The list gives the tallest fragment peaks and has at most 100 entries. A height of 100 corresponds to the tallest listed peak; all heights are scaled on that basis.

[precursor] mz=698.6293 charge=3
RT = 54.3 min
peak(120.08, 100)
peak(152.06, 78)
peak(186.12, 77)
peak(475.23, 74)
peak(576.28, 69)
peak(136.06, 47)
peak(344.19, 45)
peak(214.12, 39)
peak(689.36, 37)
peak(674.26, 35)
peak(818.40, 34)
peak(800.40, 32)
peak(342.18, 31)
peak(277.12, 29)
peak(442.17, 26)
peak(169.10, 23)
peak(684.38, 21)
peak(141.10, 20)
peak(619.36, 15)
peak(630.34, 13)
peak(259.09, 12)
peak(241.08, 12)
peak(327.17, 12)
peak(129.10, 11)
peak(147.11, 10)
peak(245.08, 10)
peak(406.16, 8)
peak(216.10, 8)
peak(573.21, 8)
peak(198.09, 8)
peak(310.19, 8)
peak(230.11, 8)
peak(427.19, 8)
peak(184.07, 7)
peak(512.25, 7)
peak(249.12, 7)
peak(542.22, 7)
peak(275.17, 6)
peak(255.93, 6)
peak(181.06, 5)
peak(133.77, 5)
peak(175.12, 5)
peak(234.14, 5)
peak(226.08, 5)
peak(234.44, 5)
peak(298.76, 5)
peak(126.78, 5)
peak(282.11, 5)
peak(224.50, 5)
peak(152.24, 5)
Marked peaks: y1 at 147.11 | y2 at 275.17 | y3 at 442.17 | y4 at 573.21 | y5 at 674.26 | b2 at 214.12 | b3 at 342.18 | y1-H2O at 129.10 | y3-H3PO4 at 344.19 | y4-H3PO4 at 475.23 | y5-H3PO4 at 576.28 | y6-H3PO4 at 689.36 | y7-H3PO4 at 818.40 | b5-H2O at 512.25 | a2 at 186.12 | int QS-H2O at 198.09 | int QS at 216.10 | int TQ at 230.11 | int EE-H2O at 241.08 | int DE at 245.08 | int EF-CO at 249.12 | int EE at 259.09 | int EF at 277.12 | int EFE at 406.16 | imm(F) at 120.08
Peptide call: NVQSTQDEFEELTMS(ph)QK (firm, 99%)
Elemental formula: C83H133N22O37PS; Precursor error: +0.0 ppm; Cleavages seen: 7 of 16; Observed mass: 2092.866 Da; Specificity: one end was not made by the enzyme; Order not fixed by the main ion series: N1-V2, S4-L12

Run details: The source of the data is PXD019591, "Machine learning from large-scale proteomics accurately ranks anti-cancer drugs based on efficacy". Taxonomy: Homo sapiens. Experimental condition: material: cancer cell line. Digested with trypsin. Acquisition instrument: Q Exactive Plus.